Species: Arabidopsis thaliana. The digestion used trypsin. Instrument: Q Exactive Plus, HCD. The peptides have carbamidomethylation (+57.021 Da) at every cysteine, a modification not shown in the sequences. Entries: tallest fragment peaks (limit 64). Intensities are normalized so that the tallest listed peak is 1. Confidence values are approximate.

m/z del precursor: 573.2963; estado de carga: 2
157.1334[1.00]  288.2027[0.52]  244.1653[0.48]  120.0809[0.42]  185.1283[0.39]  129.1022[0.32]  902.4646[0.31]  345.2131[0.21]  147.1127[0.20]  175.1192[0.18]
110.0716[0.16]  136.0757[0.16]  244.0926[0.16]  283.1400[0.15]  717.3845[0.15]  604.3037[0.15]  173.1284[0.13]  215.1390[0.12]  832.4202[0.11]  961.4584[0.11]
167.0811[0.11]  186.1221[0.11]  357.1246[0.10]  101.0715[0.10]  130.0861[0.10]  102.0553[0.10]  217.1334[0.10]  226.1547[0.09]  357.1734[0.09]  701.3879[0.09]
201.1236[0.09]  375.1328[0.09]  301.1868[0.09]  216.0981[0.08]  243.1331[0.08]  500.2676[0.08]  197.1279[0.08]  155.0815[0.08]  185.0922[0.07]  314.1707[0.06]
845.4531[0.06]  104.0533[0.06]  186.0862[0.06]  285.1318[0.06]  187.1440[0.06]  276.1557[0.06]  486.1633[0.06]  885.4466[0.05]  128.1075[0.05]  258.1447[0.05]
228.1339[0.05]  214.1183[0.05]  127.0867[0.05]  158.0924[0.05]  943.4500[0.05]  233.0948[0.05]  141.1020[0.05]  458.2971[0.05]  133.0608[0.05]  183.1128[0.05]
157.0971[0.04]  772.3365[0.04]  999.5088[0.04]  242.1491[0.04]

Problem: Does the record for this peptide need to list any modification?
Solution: Nope.

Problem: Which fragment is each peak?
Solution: 147.1127 y1 | 244.1653 y2 | 345.2131 y3 | 458.2971 y4 | 701.3879 y6 | 832.4202 y7 | 961.4584 y8 | 185.1283 b2 | 314.1707 b3 | 129.1022 y1-H2O | 130.0861 y1-NH3 | 226.1547 y2-H2O | 943.4500 y8-H2O | 157.1334 a2 | 357.1246 int EMN-H2O | 357.1734 int NEL | 375.1328 int EMN | 102.0553 imm(E) | 104.0533 imm(M)

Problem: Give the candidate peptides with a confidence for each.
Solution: {"ALEMNELTPK": "99%"}